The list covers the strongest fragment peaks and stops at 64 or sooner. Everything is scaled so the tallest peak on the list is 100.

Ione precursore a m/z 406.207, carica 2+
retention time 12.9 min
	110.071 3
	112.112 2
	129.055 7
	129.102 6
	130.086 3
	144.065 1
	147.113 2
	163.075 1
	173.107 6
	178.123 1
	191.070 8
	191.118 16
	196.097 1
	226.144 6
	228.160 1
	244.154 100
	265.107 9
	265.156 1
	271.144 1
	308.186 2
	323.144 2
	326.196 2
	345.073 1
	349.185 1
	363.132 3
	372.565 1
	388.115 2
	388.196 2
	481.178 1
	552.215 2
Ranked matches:
#1 GGGGHDALK: very likely, 90%
Mods: none
Calculated monoisotopic mass: 810.3984 Da
Matched intensity: 9%
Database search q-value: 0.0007
Protein's organism: Homo sapiens
Precursor neutral mass: 810.399 Da
Identified fragments:
	110.071 3 = Imm-H
	112.112 2 = unknown
	129.055 7 = unknown
	129.102 6 = y1-H2O
	130.086 3 = y1-NH3
	144.065 1 = unknown
	147.113 2 = y1
	163.075 1 = unknown
	173.107 6 = unknown
	178.123 1 = unknown
	191.070 8 = unknown
	191.118 16 = unknown
	196.097 1 = unknown
	226.144 6 = unknown
	228.160 1 = unknown
	244.154 100 = unknown
	265.107 9 = unknown
	265.156 1 = unknown
	271.144 1 = unknown
	308.186 2 = unknown
	323.144 2 = unknown
	326.196 2 = unknown
	345.073 1 = unknown
	349.185 1 = y7^2
	363.132 3 = unknown
	372.565 1 = unknown
	388.115 2 = unknown
	388.196 2 = unknown
	481.178 1 = b6
	552.215 2 = b7

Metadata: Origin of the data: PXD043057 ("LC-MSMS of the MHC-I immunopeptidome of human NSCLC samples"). The sample comes from Homo sapiens. Recorded for this sample: material: lung tumor tissue; clinical group: non-small cell lung carcinoma; extract: MHC class I immunoprecipitation (W6/32), eluted peptides. No enzymatic digestion preceded the measurement of these peptides. Instrument of acquisition: orbitrap.